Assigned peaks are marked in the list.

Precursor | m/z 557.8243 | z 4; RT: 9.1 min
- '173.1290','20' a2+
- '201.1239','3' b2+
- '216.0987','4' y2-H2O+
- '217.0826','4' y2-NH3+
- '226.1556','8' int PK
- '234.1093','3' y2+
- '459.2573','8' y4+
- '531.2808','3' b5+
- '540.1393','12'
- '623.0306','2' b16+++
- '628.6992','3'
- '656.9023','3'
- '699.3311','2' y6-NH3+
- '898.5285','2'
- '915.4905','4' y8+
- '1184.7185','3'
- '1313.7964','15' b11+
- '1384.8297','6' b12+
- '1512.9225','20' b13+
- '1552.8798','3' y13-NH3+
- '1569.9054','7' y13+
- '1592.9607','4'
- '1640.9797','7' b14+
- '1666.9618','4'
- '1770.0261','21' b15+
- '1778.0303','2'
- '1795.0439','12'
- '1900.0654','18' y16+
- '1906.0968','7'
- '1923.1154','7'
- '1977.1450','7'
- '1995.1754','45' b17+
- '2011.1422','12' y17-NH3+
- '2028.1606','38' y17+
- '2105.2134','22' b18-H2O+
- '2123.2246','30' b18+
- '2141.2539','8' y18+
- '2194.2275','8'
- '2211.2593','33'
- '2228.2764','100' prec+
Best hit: SLKSDKKRKLEAKQEPKQS - 0.99
Monoisotopic mass: 2227.2648 Da; Precursor mass error: +1.5 ppm; Share of listed intensity explained: 79%; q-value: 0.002; Protein: RNA cytidine acetyltransferase (NAT10, Q9H0A0); Position in protein: 987-1005; Residues whose order the peaks leave open: S4-D5, K7-E11

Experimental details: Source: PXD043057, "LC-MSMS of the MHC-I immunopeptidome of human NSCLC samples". The biological source of the sample is Homo sapiens. Experimental condition: material: lung tumor tissue; clinical group: non-small cell lung carcinoma; extract: MHC class I immunoprecipitation (W6/32), eluted peptides. Undigested sample; no protease applied. Mass spectrometer: orbitrap.